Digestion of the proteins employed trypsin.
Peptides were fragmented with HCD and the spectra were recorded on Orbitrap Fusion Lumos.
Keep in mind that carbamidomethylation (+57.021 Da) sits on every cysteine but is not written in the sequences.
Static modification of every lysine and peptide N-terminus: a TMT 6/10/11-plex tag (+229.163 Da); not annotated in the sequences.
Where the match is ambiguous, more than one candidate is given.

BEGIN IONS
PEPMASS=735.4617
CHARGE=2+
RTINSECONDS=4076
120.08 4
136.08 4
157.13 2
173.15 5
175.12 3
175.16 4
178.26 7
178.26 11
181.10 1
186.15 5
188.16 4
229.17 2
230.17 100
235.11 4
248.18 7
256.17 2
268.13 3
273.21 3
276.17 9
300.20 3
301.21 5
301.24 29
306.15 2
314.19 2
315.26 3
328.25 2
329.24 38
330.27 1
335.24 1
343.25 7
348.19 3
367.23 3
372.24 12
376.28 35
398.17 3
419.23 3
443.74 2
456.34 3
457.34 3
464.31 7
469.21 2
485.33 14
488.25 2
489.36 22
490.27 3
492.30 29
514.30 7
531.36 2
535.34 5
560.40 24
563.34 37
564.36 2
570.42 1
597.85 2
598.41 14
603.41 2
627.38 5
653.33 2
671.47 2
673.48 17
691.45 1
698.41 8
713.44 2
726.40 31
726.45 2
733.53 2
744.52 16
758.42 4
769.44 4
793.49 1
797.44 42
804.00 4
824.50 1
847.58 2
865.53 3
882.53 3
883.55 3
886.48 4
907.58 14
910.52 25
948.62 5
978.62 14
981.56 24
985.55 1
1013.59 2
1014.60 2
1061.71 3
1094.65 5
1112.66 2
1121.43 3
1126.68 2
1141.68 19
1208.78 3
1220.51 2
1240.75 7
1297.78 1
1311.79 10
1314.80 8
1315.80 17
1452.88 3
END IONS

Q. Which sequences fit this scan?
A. VYAYALALK
Confidence in the match: 99%
Other contenders: -

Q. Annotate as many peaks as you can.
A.
136.08: immonium Y
230.17: intact tag
235.11: int. YA
256.17: int. ALA
301.24: a1+
306.15: int. AYA
329.24: b1+
348.19: int. YAL
376.28: y1+
398.17: int. YAY
419.23: int. AYAL
464.31: a2+
469.21: int. YAYA
489.36: y2+
492.30: b2+
535.34: a3+
560.40: y3+
563.34: b3+
673.48: y4+
698.41: a4+
726.40: b4+
726.45: precursor-H2O++
744.52: y5+
769.44: a5+
797.44: b5+
882.53: a6+
907.58: y6+
910.52: b6+
978.62: y7+
981.56: b7+
1094.65: b8+
1141.68: y8+

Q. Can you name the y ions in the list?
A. y1, y2, y3, y4, y5, y6, y7 and y8.